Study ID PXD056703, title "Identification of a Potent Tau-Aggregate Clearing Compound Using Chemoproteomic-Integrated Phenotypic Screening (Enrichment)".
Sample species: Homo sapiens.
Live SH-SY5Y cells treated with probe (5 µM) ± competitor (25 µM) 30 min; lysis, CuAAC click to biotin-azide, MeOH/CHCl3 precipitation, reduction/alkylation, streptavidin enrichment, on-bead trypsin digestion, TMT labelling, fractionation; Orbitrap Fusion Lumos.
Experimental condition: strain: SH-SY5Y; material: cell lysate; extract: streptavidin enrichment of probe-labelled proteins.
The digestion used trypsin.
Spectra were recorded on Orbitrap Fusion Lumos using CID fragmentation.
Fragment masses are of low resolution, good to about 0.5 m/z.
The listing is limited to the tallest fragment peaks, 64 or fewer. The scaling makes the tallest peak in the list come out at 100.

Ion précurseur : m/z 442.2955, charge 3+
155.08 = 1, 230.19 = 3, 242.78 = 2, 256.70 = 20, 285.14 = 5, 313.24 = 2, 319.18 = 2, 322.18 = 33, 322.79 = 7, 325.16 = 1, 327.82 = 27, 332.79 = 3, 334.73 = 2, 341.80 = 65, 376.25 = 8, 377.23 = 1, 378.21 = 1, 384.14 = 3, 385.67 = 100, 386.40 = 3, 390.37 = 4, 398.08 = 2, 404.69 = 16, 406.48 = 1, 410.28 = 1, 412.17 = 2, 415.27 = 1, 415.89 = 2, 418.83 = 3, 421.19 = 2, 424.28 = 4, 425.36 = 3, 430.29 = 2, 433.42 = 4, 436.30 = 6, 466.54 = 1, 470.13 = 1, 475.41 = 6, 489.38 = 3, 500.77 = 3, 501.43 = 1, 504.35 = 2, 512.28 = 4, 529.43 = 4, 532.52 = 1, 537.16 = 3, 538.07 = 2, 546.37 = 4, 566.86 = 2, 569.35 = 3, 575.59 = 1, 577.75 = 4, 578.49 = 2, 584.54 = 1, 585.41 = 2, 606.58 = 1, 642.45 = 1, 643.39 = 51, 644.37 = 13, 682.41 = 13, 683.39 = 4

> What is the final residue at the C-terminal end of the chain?
The residue is lysine (K).

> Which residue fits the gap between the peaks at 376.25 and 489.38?
The gap amounts to 113.13; the matching residue is leucine or isoleucine (L/I) at residue mass 113.08.

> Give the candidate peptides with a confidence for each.
LGPGK[TMT6plex]PGLK[TMT6plex]
Confidence: high

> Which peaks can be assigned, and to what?
y4^2+ = 322.18, b5^2+ = 341.80, y1 = 376.25, y1 13C = 377.23, y7^3+ = 385.67, b6^2+ = 390.37, y8^3+ = 404.69, b7^2+ = 418.83, b8^2+ = 475.41, y2 = 489.38, y3 = 546.37, y4 = 643.39, y4 13C = 644.37, b5 = 682.41, b5 13C = 683.39